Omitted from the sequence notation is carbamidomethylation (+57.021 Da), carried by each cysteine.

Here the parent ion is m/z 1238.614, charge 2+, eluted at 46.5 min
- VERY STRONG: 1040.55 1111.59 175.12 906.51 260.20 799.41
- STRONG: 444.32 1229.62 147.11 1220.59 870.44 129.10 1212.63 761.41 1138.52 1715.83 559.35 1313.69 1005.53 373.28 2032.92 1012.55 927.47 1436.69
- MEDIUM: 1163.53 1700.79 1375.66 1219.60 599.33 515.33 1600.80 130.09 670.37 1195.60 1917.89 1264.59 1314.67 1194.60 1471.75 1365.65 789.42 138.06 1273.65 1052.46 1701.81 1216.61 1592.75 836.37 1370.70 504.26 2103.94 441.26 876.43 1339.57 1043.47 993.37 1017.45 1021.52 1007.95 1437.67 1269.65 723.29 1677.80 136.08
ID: RAAAASAAEAGIATTGTEDSDDALLK 99%
PTMs: none
Assignments: b12 1040.55, b13 1111.59, y2 260.20, b9 799.41, y4 444.32, parent-H2O^2+ 1229.62, y1 147.11, b10 870.44, y1-H2O 129.10, b14 1212.63, y7 761.41, b19 1715.83, y5 559.35, b15 1313.69, y3 373.28, b22 2032.92, a12 1012.55, b11 927.47, y14 1436.69, y11 1163.53, b7 599.33, b18 1600.80, y1-NH3 130.09, b8 670.37, b14-NH3 1195.60, b21 1917.89, y12 1264.59, b17 1471.75, y13 1365.65, b16 1370.70, b23 2103.94, b5 441.26, y8 876.43, b23-H2O^2+ 1043.47, b22-H2O^2+ 1007.95, y17 1677.80

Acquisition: The material is from Homo sapiens. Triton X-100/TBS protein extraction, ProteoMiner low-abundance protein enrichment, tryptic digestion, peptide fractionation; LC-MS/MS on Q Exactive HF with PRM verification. Sample conditions: material: liver tissue; method: LC-MS/MS, Q Exactive HF. Enzymatic digestion was performed using trypsin. Fragmentation was carried out by HCD.